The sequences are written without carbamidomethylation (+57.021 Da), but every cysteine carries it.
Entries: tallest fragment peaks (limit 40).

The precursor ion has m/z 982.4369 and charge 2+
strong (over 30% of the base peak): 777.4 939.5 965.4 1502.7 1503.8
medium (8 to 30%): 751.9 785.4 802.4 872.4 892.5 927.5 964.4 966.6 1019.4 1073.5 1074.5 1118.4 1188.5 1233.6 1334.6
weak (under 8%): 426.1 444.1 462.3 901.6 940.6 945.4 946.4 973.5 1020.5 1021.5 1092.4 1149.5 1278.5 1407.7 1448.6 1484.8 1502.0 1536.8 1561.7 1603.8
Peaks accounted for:
y7+	785.4
y8+ +S	872.4
y9+ +F	1019.4
y10+ +V	1118.4
y11+ +D	1233.6
y12+ +T	1334.6
y14+ +PA	1502.7
y14++	751.9
y15+ +T	1603.8
y15++	802.4
b5+	462.3
b10+	945.4
b11+ +F	1092.4
y14-H2O+	1484.8
b5-H2O+	444.1
b10-H2O+	927.5
precursor-H2O++	973.5
y9+ isotope	1020.5
y14+ isotope	1503.8
Candidate: GSSETPATDVFSSTEEGEK(+6.02) (fairly high, 90%)
Molecular formula: C74[13C]6H124N20O37
Precursor mass error: -2.3 ppm
Explained intensity: 43%
Bonds covered: 8 of 18
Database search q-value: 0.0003
Source protein: 26S proteasome non-ATPase regulatory subunit 12 (Psmd12, Q9D8W5)
Protein positions: 331-349
Order not shown by the fragments: G1-E4, P6-A7, S13-K19

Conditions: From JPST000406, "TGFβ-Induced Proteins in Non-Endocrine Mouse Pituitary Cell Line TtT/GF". In terms of species, the sample is from Mus musculus. Sample conditions: strain: TtT/GF; material: cultured cells; silac mix: vehicle (light) and TGFβ (heavy); fraction: fraction 1. Cleaved with trypsin. The instrument in this experiment was LTQ Orbitrap. Fragment masses are of low resolution, good to about 0.5 m/z.